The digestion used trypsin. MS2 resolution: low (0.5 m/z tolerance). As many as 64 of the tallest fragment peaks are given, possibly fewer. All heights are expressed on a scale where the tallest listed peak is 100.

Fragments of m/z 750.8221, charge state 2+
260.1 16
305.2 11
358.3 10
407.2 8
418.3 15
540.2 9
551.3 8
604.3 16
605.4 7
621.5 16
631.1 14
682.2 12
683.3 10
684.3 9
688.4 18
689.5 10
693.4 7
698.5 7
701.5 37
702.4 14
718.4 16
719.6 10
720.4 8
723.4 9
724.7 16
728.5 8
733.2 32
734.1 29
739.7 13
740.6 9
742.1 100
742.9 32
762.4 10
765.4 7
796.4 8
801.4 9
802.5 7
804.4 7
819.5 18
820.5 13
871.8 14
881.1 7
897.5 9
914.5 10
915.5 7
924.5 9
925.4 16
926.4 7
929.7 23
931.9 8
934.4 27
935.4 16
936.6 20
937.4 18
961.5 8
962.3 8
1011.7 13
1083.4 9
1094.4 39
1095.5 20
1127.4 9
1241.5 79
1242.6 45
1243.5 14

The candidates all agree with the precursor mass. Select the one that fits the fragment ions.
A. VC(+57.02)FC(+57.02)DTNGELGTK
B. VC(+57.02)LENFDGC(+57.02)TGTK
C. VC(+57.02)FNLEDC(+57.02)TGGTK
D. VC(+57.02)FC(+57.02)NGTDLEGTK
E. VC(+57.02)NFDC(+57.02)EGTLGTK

A; VC(+57.02)FC(+57.02)DTNGELGTK. Matched b and y ion counts: 15 for A, 7 for B, 7 for C, 9 for D and 10 for E.

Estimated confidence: highly likely, 90%
Fragment matches: [(305.2, "y3"), (418.3, "y4"), (604.3, "y6"), (718.4, "y7"), (819.5, "y8"), (934.4, "y9"), (1094.4, "y10"), (1241.5, "y11"), (621.5, "y11 2+"), (701.5, "y12 2+"), (260.1, "b2"), (407.2, "b3"), (682.2, "b5"), (1083.4, "b9"), (801.4, "y8-H2O"), (765.4, "b6-H2O"), (742.1, "p-H2O 2+"), (605.4, "y6 isotope"), (935.4, "y9 isotope"), (1095.5, "y10 isotope"), (1242.6, "y11 isotope")]